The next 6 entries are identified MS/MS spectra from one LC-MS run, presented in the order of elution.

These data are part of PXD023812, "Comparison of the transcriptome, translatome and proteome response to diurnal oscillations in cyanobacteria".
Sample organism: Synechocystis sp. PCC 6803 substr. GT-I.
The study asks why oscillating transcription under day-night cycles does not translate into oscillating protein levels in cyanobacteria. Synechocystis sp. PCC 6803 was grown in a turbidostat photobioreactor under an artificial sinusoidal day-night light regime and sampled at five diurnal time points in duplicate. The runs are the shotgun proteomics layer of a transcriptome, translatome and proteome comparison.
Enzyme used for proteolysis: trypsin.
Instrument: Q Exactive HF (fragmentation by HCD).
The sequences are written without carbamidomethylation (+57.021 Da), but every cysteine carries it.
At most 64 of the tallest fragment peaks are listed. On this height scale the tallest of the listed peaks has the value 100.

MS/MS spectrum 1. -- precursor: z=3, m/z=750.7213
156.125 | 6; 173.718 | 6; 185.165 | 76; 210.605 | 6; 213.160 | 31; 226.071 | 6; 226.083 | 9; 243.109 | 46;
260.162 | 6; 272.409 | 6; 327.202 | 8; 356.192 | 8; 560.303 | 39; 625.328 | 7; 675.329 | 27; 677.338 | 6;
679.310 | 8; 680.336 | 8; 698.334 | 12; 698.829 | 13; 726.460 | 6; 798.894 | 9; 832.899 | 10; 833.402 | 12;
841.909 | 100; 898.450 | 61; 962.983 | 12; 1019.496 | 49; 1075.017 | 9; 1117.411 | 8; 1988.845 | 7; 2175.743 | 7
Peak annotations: 560.303 [y5+]; 675.329 [y6+]; 698.334 [y12++]; 841.909 [y15++]; 898.450 [y16++]; 1019.496 [y18++]; 213.160 [b2+]; 327.202 [b3+]; 832.899 [y15-H2O++]; 833.402 [y15-NH3++]; 185.165 [a2+]; 243.109 [internal NQ]; 356.192 [internal NQL]; 698.829 [y12++ iso1]
Proposed peptide: LVNQLSSLPDRNTHN[+0.9840]GQEVK
Estimated probability: 0.90
Molecular formula: C94H156N30O34; Monoisotopic mass: 2249.1400 Da; Observed mass: 2249.142 Da

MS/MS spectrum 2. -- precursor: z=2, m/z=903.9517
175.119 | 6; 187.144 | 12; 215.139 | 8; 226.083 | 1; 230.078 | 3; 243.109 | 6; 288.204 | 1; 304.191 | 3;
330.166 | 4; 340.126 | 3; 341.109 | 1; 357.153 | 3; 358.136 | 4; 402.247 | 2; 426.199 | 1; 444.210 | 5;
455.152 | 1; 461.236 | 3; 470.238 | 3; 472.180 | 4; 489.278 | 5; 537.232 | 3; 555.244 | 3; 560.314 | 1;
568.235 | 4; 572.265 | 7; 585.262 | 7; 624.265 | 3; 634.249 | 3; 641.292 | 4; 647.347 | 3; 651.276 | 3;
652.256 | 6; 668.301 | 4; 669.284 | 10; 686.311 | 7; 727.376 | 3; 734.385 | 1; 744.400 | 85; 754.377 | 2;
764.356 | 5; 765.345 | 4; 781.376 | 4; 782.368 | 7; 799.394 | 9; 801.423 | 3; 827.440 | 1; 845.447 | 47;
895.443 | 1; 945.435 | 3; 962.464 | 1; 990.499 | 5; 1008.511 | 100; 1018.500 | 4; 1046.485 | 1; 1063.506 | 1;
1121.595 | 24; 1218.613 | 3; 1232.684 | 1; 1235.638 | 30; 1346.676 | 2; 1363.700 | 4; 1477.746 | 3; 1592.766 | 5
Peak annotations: 175.119 [y1+]; 288.204 [y2+]; 402.247 [y3+]; 489.278 [y4+]; 560.314 [y5+]; 647.347 [y6+]; 744.400 [y7+]; 845.447 [y8+]; 1008.511 [y9+]; 1121.595 [y10+]; 1235.638 [y11+]; 1363.700 [y12+]; 1477.746 [y13+]; 1592.766 [y14+]; 215.139 [b2+]; 330.166 [b3+]; 444.210 [b4+]; 572.265 [b5+]; 686.311 [b6+]; 799.394 [b7+]; 962.464 [b8+]; 1063.506 [b9+]; 727.376 [y7-NH3+]; 827.440 [y8-H2O+]; 990.499 [y9-H2O+]; 1218.613 [y11-NH3+]; 1346.676 [y12-NH3+]; 426.199 [b4-H2O+]; 555.244 [b5-NH3+]; 668.301 [b6-H2O+]; 669.284 [b6-NH3+]; 782.368 [b7-NH3+]; 945.435 [b8-NH3+]; 1046.485 [b9-NH3+]; 187.144 [a2+]; 895.443 [p-NH3++]; 230.078 [internal DN]; 243.109 [internal NQ]; 357.153 [internal NQN]; 358.136 [internal DNQ]; 470.238 [internal NQNI]; 472.180 [internal DNQN]
Proposed peptide: TLDNQNIYTPSASNIR
Estimated probability: 0.99
Molecular formula: C76H123N23O28; Monoisotopic mass: 1805.8908 Da; Observed mass: 1805.889 Da

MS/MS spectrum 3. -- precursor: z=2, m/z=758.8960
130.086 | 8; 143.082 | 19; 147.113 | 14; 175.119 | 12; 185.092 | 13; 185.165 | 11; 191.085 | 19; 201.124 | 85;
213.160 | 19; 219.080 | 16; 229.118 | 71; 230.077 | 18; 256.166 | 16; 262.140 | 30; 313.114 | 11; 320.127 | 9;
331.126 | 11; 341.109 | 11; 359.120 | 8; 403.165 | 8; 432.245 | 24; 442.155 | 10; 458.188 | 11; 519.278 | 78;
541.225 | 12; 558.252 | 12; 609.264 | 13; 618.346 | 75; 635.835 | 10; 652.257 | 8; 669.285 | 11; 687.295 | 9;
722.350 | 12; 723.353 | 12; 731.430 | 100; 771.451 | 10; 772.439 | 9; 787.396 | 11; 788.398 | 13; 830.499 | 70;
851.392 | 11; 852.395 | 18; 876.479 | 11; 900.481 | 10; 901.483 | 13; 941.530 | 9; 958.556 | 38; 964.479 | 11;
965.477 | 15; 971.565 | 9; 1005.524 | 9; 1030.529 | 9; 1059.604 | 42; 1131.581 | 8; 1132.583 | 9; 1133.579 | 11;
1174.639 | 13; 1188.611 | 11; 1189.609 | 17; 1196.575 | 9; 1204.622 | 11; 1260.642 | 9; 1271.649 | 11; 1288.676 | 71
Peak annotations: 147.113 [y1+]; 262.140 [y2+]; 432.245 [y4+]; 519.278 [y5+]; 618.346 [y6+]; 731.430 [y7+]; 830.499 [y8+]; 958.556 [y9+]; 1059.604 [y10+]; 1174.639 [y11+]; 1288.676 [y12+]; 229.118 [b2+]; 458.188 [b4+]; 687.295 [b6+]; 130.086 [y1-NH3+]; 941.530 [y9-NH3+]; 1271.649 [y12-NH3+]; 635.835 [y12-H2O++]; 541.225 [b5-H2O+]; 669.285 [b6-H2O+]; 201.124 [a2+]; 185.165 [internal VI-CO]; 213.160 [internal VI]; 230.077 [internal NN[+0.9840]]; 313.114 [internal NN[+0.9840]T-H2O]; 331.126 [internal NN[+0.9840]T]; 341.109 [internal ENN[+0.9840]-H2O]; 359.120 [internal ENN[+0.9840]]
Proposed peptide: VENN[+0.9840]TQVIVSGIDK
Estimated probability: 0.95
Molecular formula: C64H109N17O25; Monoisotopic mass: 1515.7781 Da; Observed mass: 1515.777 Da

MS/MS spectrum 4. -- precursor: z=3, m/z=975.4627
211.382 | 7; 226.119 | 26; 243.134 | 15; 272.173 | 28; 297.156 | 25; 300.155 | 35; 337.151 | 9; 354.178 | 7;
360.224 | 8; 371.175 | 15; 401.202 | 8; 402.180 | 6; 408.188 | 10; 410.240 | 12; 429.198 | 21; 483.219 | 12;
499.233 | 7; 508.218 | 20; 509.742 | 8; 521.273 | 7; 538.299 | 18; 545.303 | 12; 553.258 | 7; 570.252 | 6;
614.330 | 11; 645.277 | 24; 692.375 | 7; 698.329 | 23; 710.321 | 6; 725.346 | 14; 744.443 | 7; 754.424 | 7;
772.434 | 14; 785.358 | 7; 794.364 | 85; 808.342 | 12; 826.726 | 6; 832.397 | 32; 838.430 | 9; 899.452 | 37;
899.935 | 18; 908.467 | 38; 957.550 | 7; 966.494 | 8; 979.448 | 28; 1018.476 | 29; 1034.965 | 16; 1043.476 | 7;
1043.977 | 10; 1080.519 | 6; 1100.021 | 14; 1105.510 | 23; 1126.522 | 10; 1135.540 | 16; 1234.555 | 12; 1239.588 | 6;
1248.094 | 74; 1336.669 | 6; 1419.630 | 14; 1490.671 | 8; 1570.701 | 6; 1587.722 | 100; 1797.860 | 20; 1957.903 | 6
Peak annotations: 508.218 [y5+]; 645.277 [y6+]; 808.342 [y7+]; 1018.476 [y9+]; 509.742 [y9++]; 1105.510 [y10+]; 553.258 [y10++]; 1234.555 [y11+]; 1419.630 [y13+]; 710.321 [y13++]; 1490.671 [y14+]; 1587.722 [y15+]; 794.364 [y15++]; 1797.860 [y17+]; 1957.903 [y18+]; 979.448 [y18++]; 1043.476 [y19++]; 1100.021 [y20++]; 1135.540 [y21++]; 1248.094 [y23++]; 300.155 [b3+]; 429.198 [b4+]; 725.346 [b7+]; 838.430 [b8+]; 966.494 [b9+]; 1126.522 [b10+]; 1570.701 [y15-NH3+]; 785.358 [y15-H2O++]; 1034.965 [y19-NH3++]; 1239.588 [y23-NH3++]; 401.202 [a4+]; 226.119 [internal PQ]; 243.134 [internal IE]; 297.156 [internal PQA]; 354.178 [internal PAGQ]; 371.175 [internal CPI]; 402.180 [internal LQC]; 410.240 [internal PQAL]; 483.219 [internal PAGQE]; 499.233 [internal LQCP]; 538.299 [internal PQALQ]; 570.252 [internal PAGQES]; 698.329 [internal PQALQC]; 1043.977 [y19++ iso1]
Proposed peptide: ADIEPQALQCPIPAGQESPLYHGCSGK as its M+1 isotope
Estimated probability: 0.99
Molecular formula: C125H195N35O42S2; Monoisotopic mass: 2922.3640 Da; Observed mass: 2923.366 Da (M+1 peak)

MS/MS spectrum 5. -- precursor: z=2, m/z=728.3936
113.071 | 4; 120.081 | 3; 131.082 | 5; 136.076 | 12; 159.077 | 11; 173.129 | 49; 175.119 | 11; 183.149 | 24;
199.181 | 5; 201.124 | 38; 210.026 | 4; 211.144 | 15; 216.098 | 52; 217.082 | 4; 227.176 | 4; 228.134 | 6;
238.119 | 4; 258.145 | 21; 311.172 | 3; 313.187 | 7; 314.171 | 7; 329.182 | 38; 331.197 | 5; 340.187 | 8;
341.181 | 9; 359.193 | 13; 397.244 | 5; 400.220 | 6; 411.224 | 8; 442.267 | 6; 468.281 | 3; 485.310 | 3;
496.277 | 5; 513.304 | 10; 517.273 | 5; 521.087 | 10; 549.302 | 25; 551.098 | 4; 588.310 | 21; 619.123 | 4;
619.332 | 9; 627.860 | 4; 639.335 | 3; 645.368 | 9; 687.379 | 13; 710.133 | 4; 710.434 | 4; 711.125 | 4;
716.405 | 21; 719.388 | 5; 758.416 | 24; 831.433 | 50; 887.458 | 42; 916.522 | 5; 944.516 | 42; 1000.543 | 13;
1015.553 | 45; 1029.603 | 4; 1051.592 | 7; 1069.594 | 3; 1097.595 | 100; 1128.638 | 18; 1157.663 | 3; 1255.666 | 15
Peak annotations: 175.119 [y1+]; 517.273 [y4+]; 588.310 [y5+]; 687.379 [y6+]; 758.416 [y7+]; 887.458 [y8+]; 1000.543 [y9+]; 1097.595 [y10+]; 549.302 [y10++]; 1255.666 [y12+]; 201.124 [b2+]; 258.145 [b3+]; 359.193 [b4+]; 619.332 [y12-H2O++]; 341.181 [b4-H2O+]; 173.129 [a2+]; 331.197 [a4+]; 719.388 [p-H2O++]; 131.082 [internal GT-CO]; 159.077 [internal GT]; 183.149 [internal PI-CO]; 211.144 [internal PI]; 314.171 [internal IEA]; 340.187 [internal PIE]; 411.224 [internal PIEA]
Proposed peptide: SLGTPIEAVAQS[+27.9949]VR
Estimated probability: 0.85
Molecular formula: C62H106N18O22; Monoisotopic mass: 1454.7729 Da; Observed mass: 1454.773 Da

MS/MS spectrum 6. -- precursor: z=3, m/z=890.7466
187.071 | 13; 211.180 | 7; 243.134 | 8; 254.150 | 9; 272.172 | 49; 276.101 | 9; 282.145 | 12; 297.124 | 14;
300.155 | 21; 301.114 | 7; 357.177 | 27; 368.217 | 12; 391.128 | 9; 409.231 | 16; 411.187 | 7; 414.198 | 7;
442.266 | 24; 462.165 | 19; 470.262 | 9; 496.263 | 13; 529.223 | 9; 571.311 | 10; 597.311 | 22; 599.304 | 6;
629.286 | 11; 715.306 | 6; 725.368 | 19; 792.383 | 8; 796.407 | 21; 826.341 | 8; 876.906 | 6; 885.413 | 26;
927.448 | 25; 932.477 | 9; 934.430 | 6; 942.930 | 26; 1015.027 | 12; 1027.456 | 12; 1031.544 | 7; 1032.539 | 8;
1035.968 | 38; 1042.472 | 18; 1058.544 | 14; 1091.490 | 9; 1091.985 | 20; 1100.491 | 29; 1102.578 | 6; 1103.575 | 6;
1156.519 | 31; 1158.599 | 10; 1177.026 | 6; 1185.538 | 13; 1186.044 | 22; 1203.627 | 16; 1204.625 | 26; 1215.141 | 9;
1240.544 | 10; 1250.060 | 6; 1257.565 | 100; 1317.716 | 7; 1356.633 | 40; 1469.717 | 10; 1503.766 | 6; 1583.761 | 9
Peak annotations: 272.172 [y2+]; 409.231 [y3+]; 496.263 [y4+]; 597.311 [y5+]; 725.368 [y6+]; 796.407 [y7+]; 927.448 [y8+]; 1042.472 [y9+]; 1156.519 [y10+]; 1257.565 [y11+]; 629.286 [y11++]; 1356.633 [y12+]; 1469.717 [y13+]; 1583.761 [y14+]; 792.383 [y14++]; 885.413 [y16++]; 942.930 [y17++]; 1035.968 [y18++]; 1100.491 [y19++]; 1185.538 [y21++]; 1250.060 [y22++]; 300.155 [b3+]; 357.177 [b4+]; 470.262 [b5+]; 599.304 [b6+]; 1240.544 [y11-NH3+]; 876.906 [y16-NH3++]; 1027.456 [y18-NH3++]; 1091.490 [y19-H2O++]; 1091.985 [y19-NH3++]; 1177.026 [y21-NH3++]; 282.145 [b3-H2O+]; 442.266 [a5+]; 571.311 [a6+]; 187.071 [internal EG]; 243.134 [internal IE]; 301.114 [internal GEN]; 414.198 [internal GENL]; 462.165 [internal TNDM]; 1186.044 [y21++ iso1]
Proposed peptide: GIEGLEWDGENLVTNDMAQTSHPR as its M+1 isotope
Estimated probability: 0.99
Molecular formula: C112H173N33O41S; Monoisotopic mass: 2668.2187 Da; Observed mass: 2669.218 Da (M+1 peak)